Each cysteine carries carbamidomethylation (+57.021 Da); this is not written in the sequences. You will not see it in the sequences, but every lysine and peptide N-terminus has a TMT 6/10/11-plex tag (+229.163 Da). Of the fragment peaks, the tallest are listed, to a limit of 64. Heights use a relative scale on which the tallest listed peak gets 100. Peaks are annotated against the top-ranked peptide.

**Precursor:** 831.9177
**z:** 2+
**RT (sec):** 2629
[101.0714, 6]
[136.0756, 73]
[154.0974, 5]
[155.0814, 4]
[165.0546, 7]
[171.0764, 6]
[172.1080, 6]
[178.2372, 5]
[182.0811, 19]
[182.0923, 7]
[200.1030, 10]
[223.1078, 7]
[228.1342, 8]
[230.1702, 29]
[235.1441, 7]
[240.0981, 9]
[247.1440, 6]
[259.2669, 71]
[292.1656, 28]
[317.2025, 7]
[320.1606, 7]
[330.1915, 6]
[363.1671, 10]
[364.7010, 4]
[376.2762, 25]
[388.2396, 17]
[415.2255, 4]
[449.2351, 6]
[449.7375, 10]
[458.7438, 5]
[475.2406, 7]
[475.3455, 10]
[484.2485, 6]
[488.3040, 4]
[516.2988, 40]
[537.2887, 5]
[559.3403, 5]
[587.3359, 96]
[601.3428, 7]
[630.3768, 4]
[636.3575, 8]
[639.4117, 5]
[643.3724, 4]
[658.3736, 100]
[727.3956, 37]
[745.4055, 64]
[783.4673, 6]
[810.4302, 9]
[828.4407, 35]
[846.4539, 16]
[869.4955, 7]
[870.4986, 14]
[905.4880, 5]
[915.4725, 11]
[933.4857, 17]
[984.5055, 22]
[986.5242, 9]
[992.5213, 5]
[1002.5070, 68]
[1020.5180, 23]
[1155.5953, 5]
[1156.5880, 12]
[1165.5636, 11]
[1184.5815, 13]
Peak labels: 182.08 y1 +Y; 317.20 b1 +S; 388.24 b2 +A; 516.30 b3 +Q; 587.34 b4 +A; 658.37 b5 +A; 745.41 b6 +S; 846.45 b7 +T; 933.49 b8 +S; 1020.52 b9 +S; 363.17 y3-H2O; 727.40 b6-H2O; 828.44 b7-H2O; 915.47 b8-H2O; 1002.51 b9-H2O; 1165.56 b10-H2O; 488.30 a3; 559.34 a4; 630.38 a5; 905.49 a8; 992.52 a9; 172.11 internal-AQ-CO; 200.10 internal-AQ; 228.13 internal-VQ; 101.07 imm(Q); 136.08 imm(Y); 230.17 cleaved tag
Call: SAQAASTSSYVQAY
ID confidence: secure
Also possible: none
PTMs: only the fixed ones; Elemental formula: C69[13C]4H112N17[15N]O26; Theoretical neutral mass: 1661.8100 Da; Mass error: +6.5 ppm; Intensity explained: 66%; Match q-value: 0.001; Protein match: FMN reductase (NADPH) (nfrA1, P39605); Taxon: Bacillus subtilis; Observed mass: 1661.821 Da; Order not shown by the fragments: Y10-A13

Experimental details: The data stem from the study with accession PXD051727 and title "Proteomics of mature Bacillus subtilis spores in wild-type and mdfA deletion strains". Source organism: Bacillus subtilis PY79. Experimental condition: strain: PY79; material: mature spores; extract: high pH reversed-phase peptide fraction; fraction: 2. Digestion: trypsin. Spectra from Orbitrap Fusion.